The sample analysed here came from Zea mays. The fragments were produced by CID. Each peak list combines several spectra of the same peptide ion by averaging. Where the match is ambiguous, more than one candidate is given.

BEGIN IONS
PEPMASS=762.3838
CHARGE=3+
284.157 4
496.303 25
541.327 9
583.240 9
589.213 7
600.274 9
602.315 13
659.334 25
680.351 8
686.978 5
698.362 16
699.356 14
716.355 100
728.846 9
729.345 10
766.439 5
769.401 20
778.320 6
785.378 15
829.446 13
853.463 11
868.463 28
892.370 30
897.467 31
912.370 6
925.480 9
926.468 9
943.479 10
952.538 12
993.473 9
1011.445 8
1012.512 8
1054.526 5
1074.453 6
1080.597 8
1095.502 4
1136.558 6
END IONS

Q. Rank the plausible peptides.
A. PVSLVSDAVGSDSQNLGGGGAGVNK
Reliability: 0.99

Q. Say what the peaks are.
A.
284.157 b3
496.303 b5
602.315 y7
659.334 y8
680.351 b7-H2O
698.362 b7
699.356 b7 iso1
716.355 y9
769.401 b8
785.378 y18-H2O++
829.446 y10
868.463 b9
925.480 b10
926.468 b10 iso1
943.479 y11
1012.512 b11

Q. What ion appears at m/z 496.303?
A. m/z 496.303 = b5; the first 5 residues (PVSLV), charge 1+.

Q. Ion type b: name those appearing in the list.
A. b3, b5, b7, b8, b9, b10 and b11.

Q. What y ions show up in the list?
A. y7, y8, y9, y10 and y11.